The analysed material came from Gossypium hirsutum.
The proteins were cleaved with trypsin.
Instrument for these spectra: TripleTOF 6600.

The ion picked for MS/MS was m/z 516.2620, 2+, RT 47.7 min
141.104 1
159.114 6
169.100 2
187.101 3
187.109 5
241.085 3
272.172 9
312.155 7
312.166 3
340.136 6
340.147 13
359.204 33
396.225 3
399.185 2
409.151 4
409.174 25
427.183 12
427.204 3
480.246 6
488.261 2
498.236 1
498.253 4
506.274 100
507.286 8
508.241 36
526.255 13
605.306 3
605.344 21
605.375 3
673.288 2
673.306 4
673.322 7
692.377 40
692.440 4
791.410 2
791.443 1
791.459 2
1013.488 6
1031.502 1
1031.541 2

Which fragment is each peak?
y2 +PR (272.172), y3 +S (359.204), y4 +F (506.274), y5 +V (605.344), y6 +S (692.377), y7 +V (791.443), y7 2+ (396.225), b2 +[Gln->pyro-Glu]-QE (241.085), b3 +V (340.147), b4 +S (427.183), b5 +V (526.255), b6 +F (673.322), y4-H2O (488.261), b4-H2O (409.174), b5-H2O (508.241), a3 (312.155), internal-VS-CO (159.114), internal-VS (187.109)

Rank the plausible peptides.
[Gln->pyro-Glu]-QEVSVFSPR
P(correct): 99%

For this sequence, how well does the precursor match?
The m/z calculates to 516.2615, so the error is +1.1 ppm.